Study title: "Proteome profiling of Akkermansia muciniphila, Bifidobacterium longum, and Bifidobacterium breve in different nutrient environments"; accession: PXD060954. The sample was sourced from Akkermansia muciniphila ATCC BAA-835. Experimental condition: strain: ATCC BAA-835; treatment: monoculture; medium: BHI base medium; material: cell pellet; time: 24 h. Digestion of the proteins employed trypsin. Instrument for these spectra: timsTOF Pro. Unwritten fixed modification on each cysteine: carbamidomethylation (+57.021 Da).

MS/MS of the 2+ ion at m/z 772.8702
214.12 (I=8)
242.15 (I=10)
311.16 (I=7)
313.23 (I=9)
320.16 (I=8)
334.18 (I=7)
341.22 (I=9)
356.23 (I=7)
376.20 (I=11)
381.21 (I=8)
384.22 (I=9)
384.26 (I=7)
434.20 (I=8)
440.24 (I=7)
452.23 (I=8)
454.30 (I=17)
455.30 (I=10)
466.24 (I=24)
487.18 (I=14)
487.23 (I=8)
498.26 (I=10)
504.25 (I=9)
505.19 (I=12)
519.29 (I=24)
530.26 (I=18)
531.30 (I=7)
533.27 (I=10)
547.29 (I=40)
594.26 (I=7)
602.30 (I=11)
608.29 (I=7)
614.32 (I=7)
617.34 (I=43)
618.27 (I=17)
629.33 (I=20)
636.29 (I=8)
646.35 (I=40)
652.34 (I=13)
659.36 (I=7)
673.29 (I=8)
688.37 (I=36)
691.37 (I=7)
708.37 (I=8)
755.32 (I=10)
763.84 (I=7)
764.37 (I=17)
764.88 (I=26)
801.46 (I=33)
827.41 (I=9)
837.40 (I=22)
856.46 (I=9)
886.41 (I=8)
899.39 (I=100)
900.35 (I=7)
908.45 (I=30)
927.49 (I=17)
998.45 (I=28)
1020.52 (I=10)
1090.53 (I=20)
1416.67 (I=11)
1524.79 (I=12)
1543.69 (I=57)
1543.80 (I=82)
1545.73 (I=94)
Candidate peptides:
1. YGVNIVPEFDTPGH, 0.85
2. something else, 0.15
Error: -3.1 ppm
Protein match: Beta-hexosaminidase Amuc_2136 (Amuc_2136, B2UPR7)
Residues: 331-344
Species: Akkermansia muciniphila
Peptide ends: one end was not made by the enzyme
Fragment matches:
214.12 (I=8) ?
242.15 (I=10) ?
311.16 (I=7) ?
313.23 (I=9) ?
320.16 (I=8) b3
334.18 (I=7) ?
341.22 (I=9) ?
356.23 (I=7) ?
376.20 (I=11) ?
381.21 (I=8) ?
384.22 (I=9) ?
384.26 (I=7) ?
434.20 (I=8) b4
440.24 (I=7) ?
452.23 (I=8) ?
454.30 (I=17) ?
455.30 (I=10) ?
466.24 (I=24) ?
487.18 (I=14) ?
487.23 (I=8) ?
498.26 (I=10) ?
504.25 (I=9) ?
505.19 (I=12) ?
519.29 (I=24) a5
530.26 (I=18) b5-NH3
531.30 (I=7) ?
533.27 (I=10) ?
547.29 (I=40) b5
594.26 (I=7) ?
602.30 (I=11) ?
608.29 (I=7) ?
614.32 (I=7) ?
617.34 (I=43) ?
618.27 (I=17) ?
629.33 (I=20) b6-NH3
636.29 (I=8) ?
646.35 (I=40) b6
652.34 (I=13) ?
659.36 (I=7) ?
673.29 (I=8) y6
688.37 (I=36) ?
691.37 (I=7) ?
708.37 (I=8) ?
755.32 (I=10) ?
763.84 (I=7) ?
764.37 (I=17) precursor-NH3²⁺
764.88 (I=26) ?
801.46 (I=33) ?
827.41 (I=9) ?
837.40 (I=22) ?
856.46 (I=9) ?
886.41 (I=8) ?
899.39 (I=100) y8
900.35 (I=7) ?
908.45 (I=30) ?
927.49 (I=17) ?
998.45 (I=28) y9
1020.52 (I=10) ?
1090.53 (I=20) ?
1416.67 (I=11) ?
1524.79 (I=12) ?
1543.69 (I=57) ?
1543.80 (I=82) ?
1545.73 (I=94) ?